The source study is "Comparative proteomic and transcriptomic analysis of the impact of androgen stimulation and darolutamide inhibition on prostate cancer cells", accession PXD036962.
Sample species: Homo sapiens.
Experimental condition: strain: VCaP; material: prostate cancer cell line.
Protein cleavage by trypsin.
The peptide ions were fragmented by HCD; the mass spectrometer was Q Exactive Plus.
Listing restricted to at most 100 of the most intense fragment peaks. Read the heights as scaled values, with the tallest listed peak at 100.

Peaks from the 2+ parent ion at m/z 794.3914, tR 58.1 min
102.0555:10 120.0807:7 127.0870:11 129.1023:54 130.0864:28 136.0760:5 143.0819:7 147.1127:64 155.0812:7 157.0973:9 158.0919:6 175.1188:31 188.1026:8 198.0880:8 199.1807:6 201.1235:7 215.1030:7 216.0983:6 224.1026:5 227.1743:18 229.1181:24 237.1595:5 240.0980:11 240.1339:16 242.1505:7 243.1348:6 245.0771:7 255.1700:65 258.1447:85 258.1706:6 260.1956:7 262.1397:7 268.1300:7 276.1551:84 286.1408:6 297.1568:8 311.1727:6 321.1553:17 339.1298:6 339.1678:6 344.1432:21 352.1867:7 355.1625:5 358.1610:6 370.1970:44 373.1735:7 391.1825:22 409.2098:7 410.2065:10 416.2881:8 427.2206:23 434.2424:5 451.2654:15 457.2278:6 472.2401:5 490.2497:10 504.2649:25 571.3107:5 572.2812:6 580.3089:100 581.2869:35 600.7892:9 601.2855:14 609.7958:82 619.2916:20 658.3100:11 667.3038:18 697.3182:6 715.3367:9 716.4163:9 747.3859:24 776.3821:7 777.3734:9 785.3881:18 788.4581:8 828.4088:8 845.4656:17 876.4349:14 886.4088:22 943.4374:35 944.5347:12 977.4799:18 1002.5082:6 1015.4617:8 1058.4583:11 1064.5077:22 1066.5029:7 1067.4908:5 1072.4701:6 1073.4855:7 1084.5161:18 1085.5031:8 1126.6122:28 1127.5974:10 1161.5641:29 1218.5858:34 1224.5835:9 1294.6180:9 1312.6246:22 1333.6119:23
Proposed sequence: (fo)-LLDGPSTEKDLDEK
Certainty: 0.80
Other candidates: something else (0.20)
Precursor neutral mass: 1586.768 Da
Fragment assignments:
- y1, 147.1127
- y2, 276.1551
- y3, 391.1825
- y4, 504.2649
- y5, 619.2916
- y6, 747.3859
- y7, 876.4349
- y8, 977.4799
- y9, 1064.5077
- y10, 1161.5641
- y10²⁺, 581.2869
- y11, 1218.5858
- y11²⁺, 609.7958
- y12, 1333.6119
- y12²⁺, 667.3038
- b2, 255.1700
- b3, 370.1970
- b4, 427.2206
- b10, 1084.5161
- b12, 1312.6246
- y1-H2O, 129.1023
- y1-NH3, 130.0864
- y2-H2O, 258.1447
- y3-H2O, 373.1735
- y5-H2O, 601.2855
- y10-H2O²⁺, 572.2812
- y11-H2O²⁺, 600.7892
- y12-H2O²⁺, 658.3100
- y13-NH3²⁺, 715.3367
- b2-H2O, 237.1595
- b3-H2O, 352.1867
- b4-H2O, 409.2098
- b10-H2O, 1066.5029
- b10-NH3, 1067.4908
- b12-H2O, 1294.6180
- a2, 227.1743
- parent-H2O²⁺, 785.3881
- GP-CO internal, 127.0870
- GP internal, 155.0812
- LD-CO internal, 201.1235
- LD internal, 229.1181
- DE internal, 245.0771
- LDG internal, 286.1408
- DLD internal, 344.1432
- LDE internal, 358.1610
- KDLD internal, 472.2401
- Imm-E, 102.0555